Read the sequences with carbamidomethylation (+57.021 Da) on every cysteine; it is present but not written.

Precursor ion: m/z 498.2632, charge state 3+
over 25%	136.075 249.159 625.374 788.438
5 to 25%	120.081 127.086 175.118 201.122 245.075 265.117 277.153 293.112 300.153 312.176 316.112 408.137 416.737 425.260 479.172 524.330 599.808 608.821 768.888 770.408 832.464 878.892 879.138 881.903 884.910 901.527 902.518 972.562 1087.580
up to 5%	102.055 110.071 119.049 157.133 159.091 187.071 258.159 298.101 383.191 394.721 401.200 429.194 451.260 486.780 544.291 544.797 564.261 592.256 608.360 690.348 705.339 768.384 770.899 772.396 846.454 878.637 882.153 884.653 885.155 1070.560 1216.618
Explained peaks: 136.075 (imm(Y)); 788.438 (y6+); 249.159 (a2+); 625.374 (y5+); 425.260 (y3+); 316.112 (internal EDA); 175.118 (y1+); 524.330 (y4+); 312.176 (y2+); 901.527 (y7+); 265.117 (internal YT); 245.075 (internal ED); 277.153 (b2+); 408.137 (internal YED); 972.562 (y8+); 1087.580 (y9+); 608.821 (y10++); 293.112 (internal YE); 201.122 (internal TV); 599.808 (y10-H2O++); 300.153 (internal DAL); 479.172 (internal YEDA); 429.194 (internal EDAL); 592.256 (b5+); 394.721 (y6++); 564.261 (a5+); 298.101 (internal EDA-H2O); 110.071 (imm(H)); 187.071 (internal DA); 608.360 (y5-NH3+); 705.339 (b6+); 486.780 (y8++); 544.797 (y9++ isotope); 451.260 (y7++); 1216.618 (y10+); 690.348 (y11++); 102.055 (imm(E)); 544.291 (y9++); 1070.560 (y9-NH3+)
Best hit: LYEDALYTVLHR
Confidence: secure
Chemical formula: C69H105N17O20
Calculated mass: 1491.7722 Da
Bond coverage: 11 of 11
Neutral mass: 1491.768 Da

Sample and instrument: The sample was sourced from Homo sapiens. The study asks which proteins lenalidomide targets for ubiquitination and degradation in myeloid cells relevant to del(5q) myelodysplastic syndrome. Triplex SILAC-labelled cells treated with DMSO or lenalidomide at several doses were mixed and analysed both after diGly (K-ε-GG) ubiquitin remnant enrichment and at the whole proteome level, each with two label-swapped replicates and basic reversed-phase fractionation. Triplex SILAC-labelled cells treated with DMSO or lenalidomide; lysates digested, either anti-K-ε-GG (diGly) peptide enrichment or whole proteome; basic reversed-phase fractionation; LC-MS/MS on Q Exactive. Spectra were acquired by HCD fragmentation.